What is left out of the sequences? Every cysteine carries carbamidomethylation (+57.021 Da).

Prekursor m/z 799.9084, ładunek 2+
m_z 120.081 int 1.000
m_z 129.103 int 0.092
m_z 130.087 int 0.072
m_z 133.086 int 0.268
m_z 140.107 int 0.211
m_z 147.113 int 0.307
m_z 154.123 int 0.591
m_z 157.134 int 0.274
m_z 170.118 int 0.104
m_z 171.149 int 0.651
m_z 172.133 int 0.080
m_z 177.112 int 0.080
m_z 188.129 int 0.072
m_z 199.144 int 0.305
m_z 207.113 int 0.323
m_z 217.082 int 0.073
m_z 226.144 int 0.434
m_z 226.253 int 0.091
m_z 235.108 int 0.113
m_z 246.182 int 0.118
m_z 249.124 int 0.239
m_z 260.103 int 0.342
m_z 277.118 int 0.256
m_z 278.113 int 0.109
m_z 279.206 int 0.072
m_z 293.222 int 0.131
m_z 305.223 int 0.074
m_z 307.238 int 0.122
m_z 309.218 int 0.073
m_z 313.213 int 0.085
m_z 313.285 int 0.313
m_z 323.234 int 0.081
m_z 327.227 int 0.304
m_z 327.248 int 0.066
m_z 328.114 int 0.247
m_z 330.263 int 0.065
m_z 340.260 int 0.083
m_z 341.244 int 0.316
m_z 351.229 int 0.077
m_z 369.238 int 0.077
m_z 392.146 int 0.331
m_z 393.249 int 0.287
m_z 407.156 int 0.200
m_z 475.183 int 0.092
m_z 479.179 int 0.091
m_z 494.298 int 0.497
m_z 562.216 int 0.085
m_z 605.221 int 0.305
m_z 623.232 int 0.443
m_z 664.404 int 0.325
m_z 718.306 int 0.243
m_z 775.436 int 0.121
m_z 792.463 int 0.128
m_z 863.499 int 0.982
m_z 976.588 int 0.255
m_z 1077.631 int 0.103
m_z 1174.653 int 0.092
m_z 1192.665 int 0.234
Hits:
1. [Carbamyl]-SFEDTIAQGITFVK: 0.90
Modified residues: carbamylation on the N-terminus | Chemical formula: C72H111N17O24 | Bonds covered: 11 of 13 | Species: Mus musculus | Observed mass: 1597.802 Da | Stretches of unproven order: S1-F2, G9-I10
Matched peaks:
- 120.081: imm. F
- 129.103: y1-H2O
- 130.087: y1-NH3
- 147.113: y1
- 217.082: int DT
- 246.182: y2
- 249.124: int TF
- 260.103: b2-H2O
- 277.118: int FE
- 278.113: b2
- 392.146: int FED
- 393.249: y3
- 407.156: b3
- 494.298: y4
- 605.221: b5-H2O
- 623.232: b5
- 664.404: y6
- 718.306: b6-H2O
- 775.436: y7-NH3
- 792.463: y7
- 863.499: y8
- 976.588: y9
- 1077.631: y10
- 1174.653: y11-H2O
- 1192.665: y11

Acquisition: The sample was prepared from Mus musculus. Sample details: strain: NIH3T3; material: cell lysate; extract: biotinylated 20(S)-hydroxycholesterol probe pulldown. The digest was prepared with trypsin. Fragmentation technique: HCD.